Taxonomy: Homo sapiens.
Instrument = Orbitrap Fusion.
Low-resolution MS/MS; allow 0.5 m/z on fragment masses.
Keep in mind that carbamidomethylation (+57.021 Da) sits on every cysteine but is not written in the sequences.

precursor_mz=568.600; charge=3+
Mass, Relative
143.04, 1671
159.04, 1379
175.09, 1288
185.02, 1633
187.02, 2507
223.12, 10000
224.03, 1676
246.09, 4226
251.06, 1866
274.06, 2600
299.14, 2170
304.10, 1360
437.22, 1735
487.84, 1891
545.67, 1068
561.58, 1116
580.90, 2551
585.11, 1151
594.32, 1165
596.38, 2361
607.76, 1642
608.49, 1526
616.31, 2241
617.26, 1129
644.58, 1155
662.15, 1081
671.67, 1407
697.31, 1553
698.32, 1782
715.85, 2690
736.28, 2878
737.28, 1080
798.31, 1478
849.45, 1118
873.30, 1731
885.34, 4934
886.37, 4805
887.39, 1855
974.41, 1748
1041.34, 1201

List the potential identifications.
- SWAQASVTHGAHGDGGR[+10.0083], 0.99

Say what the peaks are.
mz,ion
246.09,a2
736.28,y8
715.85,y15++
274.06,b2
580.90,y12++
616.31,y13++
299.14,y3
487.84,y10++
974.41,y10
437.22,y9++
873.30,y9
185.02,y1
608.49,b12-H2O++
159.04,imm W
737.28,y8 isotope

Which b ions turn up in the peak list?
b2.